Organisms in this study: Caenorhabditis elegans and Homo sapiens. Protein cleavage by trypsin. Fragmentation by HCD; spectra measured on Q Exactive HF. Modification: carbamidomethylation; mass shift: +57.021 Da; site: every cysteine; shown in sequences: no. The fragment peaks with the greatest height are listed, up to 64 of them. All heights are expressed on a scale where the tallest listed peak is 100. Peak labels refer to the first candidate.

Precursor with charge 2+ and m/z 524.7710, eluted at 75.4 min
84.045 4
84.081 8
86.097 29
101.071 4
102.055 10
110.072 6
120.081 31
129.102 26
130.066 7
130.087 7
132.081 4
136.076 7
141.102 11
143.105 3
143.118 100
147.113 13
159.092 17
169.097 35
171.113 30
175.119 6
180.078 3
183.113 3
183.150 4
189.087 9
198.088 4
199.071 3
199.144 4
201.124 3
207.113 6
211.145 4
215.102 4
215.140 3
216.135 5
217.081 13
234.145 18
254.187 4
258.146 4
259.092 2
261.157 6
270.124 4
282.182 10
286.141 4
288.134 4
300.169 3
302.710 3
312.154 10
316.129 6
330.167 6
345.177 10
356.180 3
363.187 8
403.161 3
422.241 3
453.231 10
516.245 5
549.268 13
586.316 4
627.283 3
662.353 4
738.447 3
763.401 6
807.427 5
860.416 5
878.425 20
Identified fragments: [(143.118, "a2"), (171.113, "b2"), (86.097, "immonium L/I"), (129.102, "y1-H2O"), (878.425, "y7"), (234.145, "y2"), (159.092, "immonium W"), (217.081, "internal DT"), (549.268, "y4"), (147.113, "y1"), (312.154, "internal DTL-H2O"), (345.177, "y3-H2O"), (102.055, "immonium E"), (189.087, "internal DT-CO"), (363.187, "y3"), (84.081, "immonium K-NH3"), (130.087, "y1-NH3"), (316.129, "internal WE"), (763.401, "y6"), (330.167, "internal DTL"), (516.245, "internal DTLW"), (860.416, "y7-H2O"), (216.135, "y2-H2O"), (662.353, "y5"), (84.045, "immonium E-H2O"), (286.141, "b3"), (215.102, "internal VD"), (258.146, "a3"), (288.134, "internal WE-CO"), (300.169, "internal LW"), (403.161, "internal WES"), (199.071, "internal DT-H2O"), (215.140, "internal TL")]
Interpretation: AVDTLWESK [99%]
Modified residues: none; Theoretical neutral mass: 1047.5237 Da; Precursor error: +3.6 ppm; Share of listed intensity explained: 67%; Backbone bonds with an ion: 7 of 8; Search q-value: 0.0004; Protein's organism: Caenorhabditis elegans; Observed mass: 1047.527 Da